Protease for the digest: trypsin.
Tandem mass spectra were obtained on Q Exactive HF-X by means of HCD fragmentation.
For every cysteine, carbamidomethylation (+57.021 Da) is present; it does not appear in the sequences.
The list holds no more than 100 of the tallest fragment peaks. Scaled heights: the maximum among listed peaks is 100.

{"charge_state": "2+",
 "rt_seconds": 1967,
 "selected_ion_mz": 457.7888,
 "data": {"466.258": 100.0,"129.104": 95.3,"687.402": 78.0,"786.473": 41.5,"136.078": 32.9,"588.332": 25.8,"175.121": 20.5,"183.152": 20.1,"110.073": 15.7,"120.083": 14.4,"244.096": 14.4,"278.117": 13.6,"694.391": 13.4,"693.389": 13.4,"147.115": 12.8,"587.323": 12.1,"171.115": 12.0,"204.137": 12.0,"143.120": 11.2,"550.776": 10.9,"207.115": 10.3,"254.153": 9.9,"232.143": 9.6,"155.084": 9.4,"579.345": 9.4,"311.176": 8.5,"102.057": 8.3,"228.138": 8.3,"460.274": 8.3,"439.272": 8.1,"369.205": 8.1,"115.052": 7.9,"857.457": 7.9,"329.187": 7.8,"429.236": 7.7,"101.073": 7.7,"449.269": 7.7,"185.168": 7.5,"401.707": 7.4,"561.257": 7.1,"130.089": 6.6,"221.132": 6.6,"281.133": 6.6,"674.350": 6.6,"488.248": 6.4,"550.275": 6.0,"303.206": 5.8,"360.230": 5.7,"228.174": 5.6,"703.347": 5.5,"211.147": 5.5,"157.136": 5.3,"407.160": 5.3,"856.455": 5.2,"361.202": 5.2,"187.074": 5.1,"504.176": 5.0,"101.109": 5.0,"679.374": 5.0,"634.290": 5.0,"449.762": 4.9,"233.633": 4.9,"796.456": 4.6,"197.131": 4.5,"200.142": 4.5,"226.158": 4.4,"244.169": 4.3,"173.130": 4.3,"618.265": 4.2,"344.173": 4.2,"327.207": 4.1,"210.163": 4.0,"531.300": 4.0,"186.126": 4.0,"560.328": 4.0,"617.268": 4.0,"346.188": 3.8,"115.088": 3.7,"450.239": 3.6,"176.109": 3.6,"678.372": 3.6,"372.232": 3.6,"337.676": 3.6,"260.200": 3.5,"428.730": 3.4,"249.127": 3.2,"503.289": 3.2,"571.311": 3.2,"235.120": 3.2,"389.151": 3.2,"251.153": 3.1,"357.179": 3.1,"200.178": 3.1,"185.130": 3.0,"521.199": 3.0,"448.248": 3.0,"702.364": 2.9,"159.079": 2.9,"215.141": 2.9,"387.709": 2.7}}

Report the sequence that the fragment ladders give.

The precursor ion at m/z 457.7888 carries charge 2+, so its neutral mass is 913.563 Da.

With water plus a proton (19.018) as the starting point, the y ladder from the C-terminus reads:
y1 175.121: +156.103 = R
y2 361.202: +186.081 = W
y3 460.274: +99.072 = V
y4 588.332: +128.058 = Q
y5 687.402: +99.070 = V
y6 786.473: +99.071 = V
What is left from the last y ion to MH+: 128.10 = K

The matched sequence, KVVQVWR, has a theoretical mass of 913.550 Da.

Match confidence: near certain, 99%
Assigned peaks:
  101.07 immonium Q
  101.11 a1
  175.12 y1
  200.18 a2
  210.16 b2-H2O
  211.15 b2-NH3
  228.17 b2
  327.21 internal-VVQ
  344.17 y2-NH3
  361.20 y2
  460.27 y3
  571.31 y4-NH3
  588.33 y4
  687.40 y5
  786.47 y6